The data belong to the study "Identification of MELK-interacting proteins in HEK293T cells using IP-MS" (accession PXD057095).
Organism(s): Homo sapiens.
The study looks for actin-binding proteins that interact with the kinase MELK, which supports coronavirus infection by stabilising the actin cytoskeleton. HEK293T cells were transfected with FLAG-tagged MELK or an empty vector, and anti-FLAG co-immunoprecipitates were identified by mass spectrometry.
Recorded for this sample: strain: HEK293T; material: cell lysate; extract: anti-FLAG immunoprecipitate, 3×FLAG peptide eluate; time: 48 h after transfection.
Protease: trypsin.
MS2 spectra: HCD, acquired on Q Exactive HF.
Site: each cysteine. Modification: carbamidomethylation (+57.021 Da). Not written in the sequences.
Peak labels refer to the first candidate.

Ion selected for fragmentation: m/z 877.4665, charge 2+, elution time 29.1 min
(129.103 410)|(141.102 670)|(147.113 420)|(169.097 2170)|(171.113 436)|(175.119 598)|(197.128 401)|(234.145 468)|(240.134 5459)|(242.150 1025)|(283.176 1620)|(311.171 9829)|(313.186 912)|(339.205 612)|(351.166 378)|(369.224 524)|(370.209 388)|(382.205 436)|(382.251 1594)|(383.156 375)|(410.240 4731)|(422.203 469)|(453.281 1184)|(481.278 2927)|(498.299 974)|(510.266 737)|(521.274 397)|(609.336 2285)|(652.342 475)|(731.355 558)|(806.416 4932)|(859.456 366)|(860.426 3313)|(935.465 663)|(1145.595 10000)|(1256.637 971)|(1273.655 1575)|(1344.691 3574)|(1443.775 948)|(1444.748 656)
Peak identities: a2+ (141.102); b2+ (169.097); internal-AV (171.113); y1+ (175.119); b3+ (240.134); internal-AAV (242.150); a4+ (283.176); b4+ (311.171); internal-AAAV (313.186); internal-QPL (339.205); internal-AVAQ (370.209); b5+ (410.240); a6+ (453.281); b6+ (481.278); b7+ (609.336); y6+ (652.342); y8+ (806.416); y9+ (935.465); y11+ (1145.595); y12-NH3+ (1256.637); y12+ (1273.655); y13+ (1344.691)
Best candidate: PAAAVAQPLEPGPGPPER
Posterior probability: 99%
PTMs: none
Molecular formula: C78H124N22O24
Monoisotopic mass: 1752.9159 Da
Precursor mass error: +1.5 ppm
Explained intensity: 81%
Protein: BTB/POZ domain-containing protein KCTD2 (KCTD2, Q14681)
Residues the ladder does not order: P1-A2, P8-L9, P11-G12, P13-E17